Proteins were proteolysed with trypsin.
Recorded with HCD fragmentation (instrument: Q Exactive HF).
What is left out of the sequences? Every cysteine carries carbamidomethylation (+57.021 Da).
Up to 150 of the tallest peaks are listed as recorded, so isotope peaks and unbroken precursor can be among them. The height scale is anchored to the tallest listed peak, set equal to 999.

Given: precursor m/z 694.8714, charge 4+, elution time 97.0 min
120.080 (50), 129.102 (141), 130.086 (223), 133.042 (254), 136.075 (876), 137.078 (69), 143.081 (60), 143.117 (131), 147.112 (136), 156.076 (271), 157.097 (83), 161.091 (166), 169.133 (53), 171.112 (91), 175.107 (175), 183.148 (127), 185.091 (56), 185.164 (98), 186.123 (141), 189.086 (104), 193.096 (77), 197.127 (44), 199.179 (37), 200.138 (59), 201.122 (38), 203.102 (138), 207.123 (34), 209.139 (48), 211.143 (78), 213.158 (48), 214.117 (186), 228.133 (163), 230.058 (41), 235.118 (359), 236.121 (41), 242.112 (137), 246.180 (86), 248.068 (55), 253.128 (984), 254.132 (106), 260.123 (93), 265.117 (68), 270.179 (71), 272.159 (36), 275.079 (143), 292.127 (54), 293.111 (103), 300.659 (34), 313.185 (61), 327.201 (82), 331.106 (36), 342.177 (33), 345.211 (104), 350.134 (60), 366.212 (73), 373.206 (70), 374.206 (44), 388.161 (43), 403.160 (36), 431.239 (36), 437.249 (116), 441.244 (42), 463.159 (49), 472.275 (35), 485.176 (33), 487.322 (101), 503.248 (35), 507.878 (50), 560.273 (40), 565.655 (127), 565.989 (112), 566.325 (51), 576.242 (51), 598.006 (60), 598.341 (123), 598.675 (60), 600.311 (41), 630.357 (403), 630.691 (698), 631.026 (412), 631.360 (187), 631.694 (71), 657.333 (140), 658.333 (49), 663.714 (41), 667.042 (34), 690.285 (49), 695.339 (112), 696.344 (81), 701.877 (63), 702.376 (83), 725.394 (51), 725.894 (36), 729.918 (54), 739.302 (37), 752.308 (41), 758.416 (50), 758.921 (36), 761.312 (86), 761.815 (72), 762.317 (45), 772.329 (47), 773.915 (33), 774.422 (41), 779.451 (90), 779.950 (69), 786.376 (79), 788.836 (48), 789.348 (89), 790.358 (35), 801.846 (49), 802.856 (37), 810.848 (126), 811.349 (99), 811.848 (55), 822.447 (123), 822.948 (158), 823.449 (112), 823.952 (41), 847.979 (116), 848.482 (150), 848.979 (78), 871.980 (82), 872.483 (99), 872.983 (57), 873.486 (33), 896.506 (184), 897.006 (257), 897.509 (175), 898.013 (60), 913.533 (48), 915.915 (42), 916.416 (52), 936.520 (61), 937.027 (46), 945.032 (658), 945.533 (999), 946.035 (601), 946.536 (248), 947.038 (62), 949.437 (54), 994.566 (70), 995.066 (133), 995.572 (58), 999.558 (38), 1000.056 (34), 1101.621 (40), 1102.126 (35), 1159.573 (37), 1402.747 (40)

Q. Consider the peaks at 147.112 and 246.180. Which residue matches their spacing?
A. Measured gap 99.068 versus residue mass 99.068: a match to valine (V).

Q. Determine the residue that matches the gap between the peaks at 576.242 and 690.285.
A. A residue mass of 114.043, that of asparagine (N), matches the observed gap of 114.043.

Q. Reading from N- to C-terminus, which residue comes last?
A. Lysine, K.

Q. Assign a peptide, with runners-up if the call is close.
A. {"TSCNLNVVPPHVEFLRPLTDLQVK": "near certain"}

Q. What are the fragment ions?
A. Imm-F at 120.080; y(1)-H2O at 129.102; y(1)-NH3 at 130.086; Imm-C(cam) at 133.042; y(1) at 147.112; a(2) at 161.091; b(2) at 189.086; y(2) at 246.180; internal NVV at 313.185; internal LNV at 327.201; b(3)-H2O at 331.106; internal NLN at 342.177; internal CNL at 388.161; internal VPPH at 431.239; internal NLNV at 441.244; b(4) at 463.159; y(4) at 487.322; y(14) 3+ at 565.655; y(14) 3+ isotope at 565.989; y(14) 3+ 2nd isotope at 566.325; b(5) at 576.242; y(15) 3+ at 598.006; y(15) 3+ isotope at 598.341; y(15) 3+ 2nd isotope at 598.675; y(16) 3+ at 630.357; y(16) 3+ isotope at 630.691; y(16) 3+ 2nd isotope at 631.026; y(16) 3+ 3rd isotope at 631.360; b(6) at 690.285; y(12) 2+ at 729.918; b(7)-NH3 at 772.329; y(13) 2+ at 779.451; y(13) 2+ isotope at 779.950; b(7) at 789.348; b(7) isotope at 790.358; y(14) 2+ at 847.979; y(14) 2+ isotope at 848.482; y(14) 2+ 2nd isotope at 848.979; y(15) 2+ at 896.506; y(15) 2+ isotope at 897.006; y(15) 2+ 2nd isotope at 897.509; y(15) 2+ 3rd isotope at 898.013; y(8) at 913.533; y(16)-NH3 2+ at 936.520; y(16)-NH3 2+ isotope at 937.027; y(16) 2+ at 945.032; y(16) 2+ isotope at 945.533; y(16) 2+ 2nd isotope at 946.035; y(16) 2+ 3rd isotope at 946.536; y(17) 2+ at 994.566; y(17) 2+ isotope at 995.066; y(17) 2+ 2nd isotope at 995.572

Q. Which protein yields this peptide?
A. Titin (Ttn, A2ASS6), residues 14152 to 14175.

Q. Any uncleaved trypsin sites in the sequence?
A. Zero missed sites.

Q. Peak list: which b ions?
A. b2, b4, b5, b6 and b7.

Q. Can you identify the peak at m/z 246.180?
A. The m/z 246.180 peak is y(2), meaning the last 2 residues (VK), charge 1+.